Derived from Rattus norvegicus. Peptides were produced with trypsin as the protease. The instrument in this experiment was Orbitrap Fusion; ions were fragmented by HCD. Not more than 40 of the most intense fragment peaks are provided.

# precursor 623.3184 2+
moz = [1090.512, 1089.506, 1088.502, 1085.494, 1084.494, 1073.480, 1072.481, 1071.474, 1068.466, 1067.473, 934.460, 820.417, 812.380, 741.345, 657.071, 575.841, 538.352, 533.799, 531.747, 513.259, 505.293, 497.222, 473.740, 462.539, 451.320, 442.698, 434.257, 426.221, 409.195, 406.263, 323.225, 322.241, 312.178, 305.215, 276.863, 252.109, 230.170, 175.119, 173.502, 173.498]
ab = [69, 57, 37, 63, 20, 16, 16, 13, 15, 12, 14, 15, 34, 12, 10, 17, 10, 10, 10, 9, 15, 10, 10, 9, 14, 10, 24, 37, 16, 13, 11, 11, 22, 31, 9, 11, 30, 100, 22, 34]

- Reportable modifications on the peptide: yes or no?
  Yes, this peptide carries a TMTpro tag on the N-terminus.

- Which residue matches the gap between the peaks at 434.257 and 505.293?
  Peak-to-peak difference 71.036; matches alanine (A), residue mass 71.037.

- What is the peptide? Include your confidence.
  [+304.2071]-EAWENHR, probable

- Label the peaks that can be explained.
  175.119: y1+, 426.221: y3+, 812.380: y6+, 305.215: cleaved tag, 434.257: b1+, 312.178: y2+, 409.195: y3-NH3+, 820.417: b4+, 505.293: b2+, 934.460: b5+, 406.263: a1+, 741.345: y5+

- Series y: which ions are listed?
  y1, y2, y3, y5 and y6.

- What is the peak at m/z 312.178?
  The annotation at m/z 312.178 is y2+, which stands for the last 2 residues (HR), charge 1+.

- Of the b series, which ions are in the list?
  b1, b2, b4 and b5.